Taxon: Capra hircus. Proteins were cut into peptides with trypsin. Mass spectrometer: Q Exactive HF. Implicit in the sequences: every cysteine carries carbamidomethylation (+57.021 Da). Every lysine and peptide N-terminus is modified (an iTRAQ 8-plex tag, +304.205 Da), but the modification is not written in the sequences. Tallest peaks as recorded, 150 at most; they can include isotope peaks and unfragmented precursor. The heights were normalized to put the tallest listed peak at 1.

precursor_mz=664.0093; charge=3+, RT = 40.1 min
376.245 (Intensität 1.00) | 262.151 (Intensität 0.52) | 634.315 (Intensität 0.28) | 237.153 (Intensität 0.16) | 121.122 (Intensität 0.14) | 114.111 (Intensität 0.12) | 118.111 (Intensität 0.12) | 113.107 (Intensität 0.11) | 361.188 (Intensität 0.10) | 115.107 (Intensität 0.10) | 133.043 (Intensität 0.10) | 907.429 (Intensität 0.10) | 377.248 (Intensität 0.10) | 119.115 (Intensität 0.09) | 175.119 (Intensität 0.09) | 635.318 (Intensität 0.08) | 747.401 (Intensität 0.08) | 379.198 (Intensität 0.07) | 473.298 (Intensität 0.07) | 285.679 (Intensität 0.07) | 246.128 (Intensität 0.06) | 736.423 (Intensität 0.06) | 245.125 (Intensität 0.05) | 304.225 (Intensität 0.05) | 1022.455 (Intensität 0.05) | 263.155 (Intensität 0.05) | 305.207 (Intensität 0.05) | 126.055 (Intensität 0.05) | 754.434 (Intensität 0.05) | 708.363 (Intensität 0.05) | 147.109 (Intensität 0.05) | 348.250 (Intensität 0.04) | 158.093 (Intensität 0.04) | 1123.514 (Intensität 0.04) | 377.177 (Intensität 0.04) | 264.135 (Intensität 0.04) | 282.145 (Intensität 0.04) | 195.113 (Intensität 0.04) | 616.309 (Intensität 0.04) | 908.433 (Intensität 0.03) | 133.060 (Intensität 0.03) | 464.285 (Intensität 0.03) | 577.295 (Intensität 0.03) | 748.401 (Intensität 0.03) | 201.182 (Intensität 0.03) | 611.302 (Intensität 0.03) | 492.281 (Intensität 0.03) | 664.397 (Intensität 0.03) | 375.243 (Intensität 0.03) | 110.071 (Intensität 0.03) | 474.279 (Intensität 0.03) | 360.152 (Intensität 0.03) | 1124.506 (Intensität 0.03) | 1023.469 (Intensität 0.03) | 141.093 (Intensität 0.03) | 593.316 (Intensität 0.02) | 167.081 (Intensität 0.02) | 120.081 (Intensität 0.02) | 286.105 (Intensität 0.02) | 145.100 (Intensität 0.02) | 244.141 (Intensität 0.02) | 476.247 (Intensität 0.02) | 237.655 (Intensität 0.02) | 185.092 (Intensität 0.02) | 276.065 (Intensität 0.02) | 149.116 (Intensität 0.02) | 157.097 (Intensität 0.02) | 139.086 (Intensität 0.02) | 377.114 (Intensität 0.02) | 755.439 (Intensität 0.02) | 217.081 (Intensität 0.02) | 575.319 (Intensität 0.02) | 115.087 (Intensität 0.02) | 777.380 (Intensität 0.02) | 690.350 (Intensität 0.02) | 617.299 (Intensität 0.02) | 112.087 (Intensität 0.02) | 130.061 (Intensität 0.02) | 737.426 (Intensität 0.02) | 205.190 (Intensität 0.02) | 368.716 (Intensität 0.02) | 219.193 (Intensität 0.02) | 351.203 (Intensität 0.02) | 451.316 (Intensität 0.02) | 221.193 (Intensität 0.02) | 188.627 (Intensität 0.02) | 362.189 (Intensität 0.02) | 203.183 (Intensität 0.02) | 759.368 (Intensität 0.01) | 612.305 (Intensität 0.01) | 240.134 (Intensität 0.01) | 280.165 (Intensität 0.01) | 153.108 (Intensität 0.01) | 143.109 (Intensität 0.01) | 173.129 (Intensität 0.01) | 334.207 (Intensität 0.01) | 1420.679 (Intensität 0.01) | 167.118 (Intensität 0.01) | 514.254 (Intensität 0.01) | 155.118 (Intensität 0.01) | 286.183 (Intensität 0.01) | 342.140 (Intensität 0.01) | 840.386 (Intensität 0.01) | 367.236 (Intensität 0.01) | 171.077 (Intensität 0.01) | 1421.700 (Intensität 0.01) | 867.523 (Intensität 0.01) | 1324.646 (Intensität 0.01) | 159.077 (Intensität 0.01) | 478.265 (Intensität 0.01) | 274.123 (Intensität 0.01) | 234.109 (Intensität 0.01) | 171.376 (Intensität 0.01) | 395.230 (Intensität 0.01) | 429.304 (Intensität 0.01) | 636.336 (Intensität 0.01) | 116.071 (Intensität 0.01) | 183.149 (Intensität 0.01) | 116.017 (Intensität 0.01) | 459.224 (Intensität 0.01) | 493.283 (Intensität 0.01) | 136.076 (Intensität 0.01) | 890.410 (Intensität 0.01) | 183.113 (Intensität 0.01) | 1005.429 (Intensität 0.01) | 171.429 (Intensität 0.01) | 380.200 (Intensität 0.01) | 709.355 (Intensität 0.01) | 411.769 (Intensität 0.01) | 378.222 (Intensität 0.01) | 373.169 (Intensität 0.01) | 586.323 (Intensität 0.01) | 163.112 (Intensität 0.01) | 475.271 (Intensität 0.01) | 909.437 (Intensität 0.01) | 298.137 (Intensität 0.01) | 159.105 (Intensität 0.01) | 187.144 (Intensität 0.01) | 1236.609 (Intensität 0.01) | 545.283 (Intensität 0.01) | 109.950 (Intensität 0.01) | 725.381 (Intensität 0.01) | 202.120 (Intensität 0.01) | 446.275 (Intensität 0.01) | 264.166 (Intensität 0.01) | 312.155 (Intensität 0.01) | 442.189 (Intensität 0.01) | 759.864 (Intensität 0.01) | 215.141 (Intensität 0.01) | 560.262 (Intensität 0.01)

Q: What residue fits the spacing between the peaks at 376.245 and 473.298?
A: It works out to 97.053, which fits proline (P) (residue mass 97.053).

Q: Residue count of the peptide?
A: 16 residues.

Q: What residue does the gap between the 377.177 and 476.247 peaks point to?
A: The gap equals 99.070 and corresponds to valine (V), which has a residue mass of 99.068.

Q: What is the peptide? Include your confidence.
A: APPPSLTDCIGTVDSR (almost certain)

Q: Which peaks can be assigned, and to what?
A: 376.245 b1+, 262.151 y2+, 634.315 y6+, 121.122 tag reporter, 114.111 tag reporter, 118.111 tag reporter, 113.107 tag reporter, 115.107 tag reporter, 133.043 imm. C(cam), 907.429 y8+, 377.248 b1+ 13C, 119.115 tag reporter, 175.119 y1+, 635.318 y6+ 13C, 747.401 y7+, 379.198 internal PPPS, 473.298 b2+, 246.128 internal CI-CO, 736.423 b5-H2O+, 245.125 y2-NH3+, 1022.455 y9+, 263.155 y2+ 13C, 754.434 b5+, 348.250 a1+, 158.093 y1-NH3+, 1123.514 y10+, 377.177 y3+, 264.135 internal PPS-H2O, 282.145 internal PPS, 195.113 internal PP, 616.309 y6-H2O+, 908.433 y8+ 13C, 577.295 y5+, 748.401 y7+ 13C, 611.302 internal PPSLTD, 492.281 internal PPPSL, 360.152 y3-NH3+, 167.081 internal PS-H2O, 244.141 y2-H2O+, 476.247 y4+, 185.092 internal PS, 276.065 internal DC, 157.097 internal PS-CO, 377.114 internal TDC, 755.439 b5+ 13C, 217.081 internal TD, 112.087 imm. R-NH3, 737.426 b5-H2O+ 13C, 759.368 y14++, 612.305 internal PPSLTD 13C, 1420.679 y13+, 167.118 internal PP-CO, 514.254 internal PSLTD, 867.523 b6+, 159.077 internal GT, 274.123 internal CI, 395.230 internal PPSL, 459.224 y4-NH3+, 493.283 internal PPPSL 13C, 890.410 y8-NH3+, 1005.429 y9-NH3+, 380.200 internal PPPS 13C, 373.169 internal GTVD, 909.437 y8+ 13C2, 187.144 internal LT-CO, 759.864 y14++ 13C, 215.141 internal LT, 560.262 y5-NH3+

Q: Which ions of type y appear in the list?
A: y1, y2, y3, y4, y5, y6, y7, y8, y9, y10, y13 and y14.

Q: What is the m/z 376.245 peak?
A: m/z: 376.245 | Ion: b1+ | Description: the first residue (A), charge 1+

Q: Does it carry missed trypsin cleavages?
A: Missed cleavages: none.